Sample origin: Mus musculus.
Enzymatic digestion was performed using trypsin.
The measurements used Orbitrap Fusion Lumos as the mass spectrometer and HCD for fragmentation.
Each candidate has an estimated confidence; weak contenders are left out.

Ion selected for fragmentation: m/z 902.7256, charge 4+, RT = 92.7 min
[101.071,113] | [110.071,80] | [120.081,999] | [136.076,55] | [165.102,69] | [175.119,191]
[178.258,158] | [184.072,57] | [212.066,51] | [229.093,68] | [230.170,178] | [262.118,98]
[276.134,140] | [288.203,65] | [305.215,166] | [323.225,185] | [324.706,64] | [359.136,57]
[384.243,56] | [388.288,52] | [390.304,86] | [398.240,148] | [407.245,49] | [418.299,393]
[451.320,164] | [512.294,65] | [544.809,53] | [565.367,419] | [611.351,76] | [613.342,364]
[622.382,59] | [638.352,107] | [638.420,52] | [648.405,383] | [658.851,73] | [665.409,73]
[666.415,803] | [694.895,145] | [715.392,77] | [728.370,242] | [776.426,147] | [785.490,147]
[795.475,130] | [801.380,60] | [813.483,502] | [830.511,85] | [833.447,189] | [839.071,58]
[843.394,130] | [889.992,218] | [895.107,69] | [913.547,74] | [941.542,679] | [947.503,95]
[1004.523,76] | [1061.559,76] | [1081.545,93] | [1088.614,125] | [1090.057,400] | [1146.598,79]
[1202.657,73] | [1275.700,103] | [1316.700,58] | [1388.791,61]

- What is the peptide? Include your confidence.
  [TMTpro]-LFTFQFNNLGNNDINYIK[TMTpro]DDTSHIR - secure

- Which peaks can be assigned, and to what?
  101.071 → imm(Q)
110.071 → imm(H)
120.081 → imm(F)
136.076 → imm(Y)
175.119 → y1+
229.093 → NN internal
262.118 → FN internal
276.134 → FQ internal
288.203 → y2+
305.215 → intact tag
390.304 → a1+
418.299 → b1+
512.294 → y4+
565.367 → b2+
613.342 → y5+
638.352 → y8++
638.420 → a3+
648.405 → b3-H2O+
666.415 → b3+
694.895 → y9++
728.370 → y6+
776.426 → y10++
785.490 → a4+
795.475 → b4-H2O+
813.483 → b4+
833.447 → y11++
843.394 → y7+
889.992 → y12++
913.547 → a5+
941.542 → b5+
947.503 → y13++
1004.523 → y14++
1081.545 → y16-NH3++
1088.614 → b6+
1090.057 → y16++
1146.598 → y17++
1202.657 → b7+
1275.700 → y8+
1316.700 → b8+
1388.791 → y9+

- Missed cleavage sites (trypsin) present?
  1 left uncut: after K18.

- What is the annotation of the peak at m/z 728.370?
  m/z 728.370 represents y6+, namely the last 6 residues (DTSHIR), charge 1+.

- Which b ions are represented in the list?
  b1, b2, b3, b4, b5, b6, b7 and b8.

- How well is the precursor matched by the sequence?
  The calculated m/z is 902.7252, so the error is +0.5 ppm.